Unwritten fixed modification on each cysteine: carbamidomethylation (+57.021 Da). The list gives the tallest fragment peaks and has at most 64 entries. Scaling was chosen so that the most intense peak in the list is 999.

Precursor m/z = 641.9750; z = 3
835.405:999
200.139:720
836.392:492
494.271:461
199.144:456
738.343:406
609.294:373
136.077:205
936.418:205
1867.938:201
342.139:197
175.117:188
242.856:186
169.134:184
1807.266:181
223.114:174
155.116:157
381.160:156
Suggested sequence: NLPVGSDGTFTPEDYVGR
Reliability: 90%
Calculated mass: 1922.9010 Da; Precursor error: +1.1 ppm; Matched intensity: 56%; Bond coverage: 5 of 17; Protein: Methionine--tRNA ligase (metG, P67580); Position in protein: 339-356; Neutral mass: 1922.903 Da; Stretches of unproven order: N1-T11, Y15-G17
Matched peaks: 136.077 (immonium Y), 175.117 (y1), 200.139 (a2), 494.271 (y4), 609.294 (y5), 738.343 (y6), 835.405 (y7)

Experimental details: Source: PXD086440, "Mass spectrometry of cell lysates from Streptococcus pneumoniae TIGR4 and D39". Organisms in this study: Streptococcus pneumoniae TIGR4 and Streptococcus pneumoniae D39. Filtered lysates separated on Superdex 75 SEC; fractions 4-5 concentrated (10 kDa cutoff), run on 12% SDS-PAGE, Coomassie-stained bands excised and trypsin-digested; LC-MS/MS on Q Exactive HF. Digestion of the proteins employed trypsin. Acquired on Q Exactive HF.